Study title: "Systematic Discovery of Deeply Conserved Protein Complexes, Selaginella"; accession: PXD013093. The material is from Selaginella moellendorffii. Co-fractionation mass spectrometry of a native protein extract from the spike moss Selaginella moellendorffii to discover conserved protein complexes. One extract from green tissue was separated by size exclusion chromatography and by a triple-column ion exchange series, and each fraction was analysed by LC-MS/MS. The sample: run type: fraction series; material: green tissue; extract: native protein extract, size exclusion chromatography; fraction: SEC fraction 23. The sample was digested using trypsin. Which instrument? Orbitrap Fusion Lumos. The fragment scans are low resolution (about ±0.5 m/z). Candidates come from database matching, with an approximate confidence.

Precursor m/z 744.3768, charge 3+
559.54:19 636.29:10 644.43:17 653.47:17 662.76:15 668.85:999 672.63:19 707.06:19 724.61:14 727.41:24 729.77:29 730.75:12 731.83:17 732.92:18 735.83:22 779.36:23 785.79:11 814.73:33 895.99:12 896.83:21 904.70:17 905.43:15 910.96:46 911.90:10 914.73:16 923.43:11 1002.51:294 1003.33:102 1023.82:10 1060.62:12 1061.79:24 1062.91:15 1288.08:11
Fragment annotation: 729.77 y12++, 779.36 y13++, 814.73 y14++
Top candidate: LDPDYAVWLGEIHPPSFFK, 90%
Formula: C109H151N23O28; Theoretical neutral mass: 2230.1099 Da; Precursor mass error: -0.6 ppm; Matched intensity: 4%; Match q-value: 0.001; Order taken from the database: L1-Y5, W8-K19